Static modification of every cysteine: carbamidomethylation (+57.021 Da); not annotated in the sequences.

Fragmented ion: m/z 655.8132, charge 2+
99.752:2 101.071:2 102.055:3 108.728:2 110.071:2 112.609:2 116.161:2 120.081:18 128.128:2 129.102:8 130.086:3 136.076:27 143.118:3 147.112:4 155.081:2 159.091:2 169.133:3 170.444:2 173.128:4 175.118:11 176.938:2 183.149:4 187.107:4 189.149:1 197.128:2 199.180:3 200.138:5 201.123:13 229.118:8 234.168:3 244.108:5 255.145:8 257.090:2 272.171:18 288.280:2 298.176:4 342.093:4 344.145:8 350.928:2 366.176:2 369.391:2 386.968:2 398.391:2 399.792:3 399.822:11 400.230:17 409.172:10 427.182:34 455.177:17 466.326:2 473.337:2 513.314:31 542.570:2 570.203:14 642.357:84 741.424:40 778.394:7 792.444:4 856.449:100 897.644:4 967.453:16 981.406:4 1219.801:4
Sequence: (-17.03)-QDDIDVEIQPR - 99%
Modified residues: cyclisation to pyroglutamate on the N-terminus
Calculated monoisotopic mass: 1309.6150 Da
Intensity explained: 67%
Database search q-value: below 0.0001
Annotation: 101.071 imm Q | 102.055 imm E | 175.118 y1 | 201.123 int(DI-CO) | 229.118 int(DI) | 255.145 y2-NH3 | 272.171 y2 | 342.093 b3 | 344.145 int(DDI) | 400.230 y3 | 427.182 a4 | 455.177 b4 | 513.314 y4 | 570.203 b5 | 642.357 y5 | 741.424 y6 | 856.449 y7

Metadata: The sample material stems from Schistosoma mansoni. Sample conditions: material: esophageal fragment of adult worm; time: adult, 45 days after mouse infection. The digestion used trypsin. MS/MS acquired on Q Exactive HF.